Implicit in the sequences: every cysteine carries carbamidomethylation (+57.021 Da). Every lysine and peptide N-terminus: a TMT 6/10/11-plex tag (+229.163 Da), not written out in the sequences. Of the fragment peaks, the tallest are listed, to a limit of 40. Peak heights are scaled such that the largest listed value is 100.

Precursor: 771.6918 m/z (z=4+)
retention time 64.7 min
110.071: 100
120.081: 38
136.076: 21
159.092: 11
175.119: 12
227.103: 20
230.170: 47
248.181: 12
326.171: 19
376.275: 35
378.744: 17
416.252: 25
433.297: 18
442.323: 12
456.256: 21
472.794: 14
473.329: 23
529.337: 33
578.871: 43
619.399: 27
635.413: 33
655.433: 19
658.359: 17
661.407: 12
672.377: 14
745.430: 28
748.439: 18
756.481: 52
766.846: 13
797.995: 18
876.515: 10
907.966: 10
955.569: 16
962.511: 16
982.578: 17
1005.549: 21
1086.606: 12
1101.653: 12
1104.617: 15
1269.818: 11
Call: EKDILVLPLDLTDTSSHEAATK
Chance of being right: 0.90
Not ruled out: -
Molecular formula: C128[13C]12H234N29[15N]3O44
Calculated mass: 3082.7370 Da
Precursor error: +0.3 ppm
Species: Mus musculus
Neutral mass: 3082.738 Da
Peak assignments:
ion	m/z
imm H	110.071
tag ion	230.170
int. PLD	326.171
y1	376.275
b3²⁺	416.252
b4²⁺	472.794
b5²⁺	529.337
b6²⁺	578.871
y4	619.399
b7²⁺	635.413
y5	748.439
b10²⁺	797.995
y15²⁺	907.966
b7	1269.818

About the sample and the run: Species: Mus musculus. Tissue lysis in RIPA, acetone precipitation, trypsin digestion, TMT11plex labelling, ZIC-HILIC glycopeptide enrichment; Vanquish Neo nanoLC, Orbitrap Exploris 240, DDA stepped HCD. Experimental condition: strain: C57BL/6N; sex: male and female mixed in TMT set. The peptides result from digestion with trypsin. The fragmentation method was HCD, and the measurements were made on Orbitrap Exploris 240.